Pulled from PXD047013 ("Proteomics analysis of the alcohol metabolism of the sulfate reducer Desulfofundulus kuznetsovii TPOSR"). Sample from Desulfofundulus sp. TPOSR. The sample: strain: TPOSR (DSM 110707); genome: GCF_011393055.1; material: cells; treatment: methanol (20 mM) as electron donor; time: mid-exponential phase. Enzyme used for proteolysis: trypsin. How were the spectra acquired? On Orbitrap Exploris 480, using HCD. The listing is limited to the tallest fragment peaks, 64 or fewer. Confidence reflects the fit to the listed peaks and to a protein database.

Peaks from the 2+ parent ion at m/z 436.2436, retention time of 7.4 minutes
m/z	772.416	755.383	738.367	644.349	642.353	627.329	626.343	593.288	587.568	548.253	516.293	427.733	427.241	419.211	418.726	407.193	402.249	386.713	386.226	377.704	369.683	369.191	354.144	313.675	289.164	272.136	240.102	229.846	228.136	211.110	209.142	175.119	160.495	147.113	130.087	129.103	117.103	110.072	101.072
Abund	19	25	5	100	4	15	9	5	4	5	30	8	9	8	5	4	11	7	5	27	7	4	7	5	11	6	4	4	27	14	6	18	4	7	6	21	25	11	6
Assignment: VQQNLNR
Probability: 99%
Molecular formula: C35H62N14O12; Precursor mass error: +6.3 ppm; Share of listed intensity explained: 62%; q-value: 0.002; Source protein: DNA replication protein DnaD (SAMN02745219_00959, A0A1M6DLF2); Position in protein: 83-89
Ions assigned:
Q immonium	101.072
y(1)	175.119
b(2)-NH3	211.110
b(2)	228.136
y(2)-NH3	272.136
y(2)	289.164
y(6)++	386.713
y(3)	402.249
prec-H2O++	427.241
prec-NH3++	427.733
y(4)	516.293
y(5)-NH3	627.329
y(5)	644.349
y(6)-NH3	755.383
y(6)	772.416